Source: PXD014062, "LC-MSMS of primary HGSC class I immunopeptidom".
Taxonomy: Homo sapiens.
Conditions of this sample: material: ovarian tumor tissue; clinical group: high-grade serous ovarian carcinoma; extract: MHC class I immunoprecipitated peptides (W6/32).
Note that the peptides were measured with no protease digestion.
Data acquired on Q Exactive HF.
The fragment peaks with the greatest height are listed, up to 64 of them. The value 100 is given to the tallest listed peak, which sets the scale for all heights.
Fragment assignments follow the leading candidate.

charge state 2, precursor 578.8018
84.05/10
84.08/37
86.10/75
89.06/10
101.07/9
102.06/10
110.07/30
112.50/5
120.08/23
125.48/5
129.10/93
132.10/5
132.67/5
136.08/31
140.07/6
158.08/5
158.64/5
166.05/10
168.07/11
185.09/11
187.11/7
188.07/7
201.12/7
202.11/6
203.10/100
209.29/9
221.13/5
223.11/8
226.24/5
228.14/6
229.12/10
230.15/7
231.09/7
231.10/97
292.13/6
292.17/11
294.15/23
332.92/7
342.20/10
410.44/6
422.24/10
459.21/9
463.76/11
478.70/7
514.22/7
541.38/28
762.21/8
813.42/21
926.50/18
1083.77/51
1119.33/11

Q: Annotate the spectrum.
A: {"y1": 166.05, "y2": 294.15, "y3": 422.24, "y6": 813.42, "y7": 926.50, "y7++": 463.76, "b2": 231.10, "b4": 459.21, "y2-CH4SO": 230.15, "a2": 203.10, "LD-CO internal": 201.12, "LD internal": 229.12, "YK internal": 292.17, "LDL internal": 342.20, "imm E-H2O": 84.05, "imm K-NH3": 84.08, "imm L/I": 86.10, "imm E": 102.06, "imm Y": 136.08}

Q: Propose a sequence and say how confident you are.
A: TELDLYKKM[Oxidation], probability 99%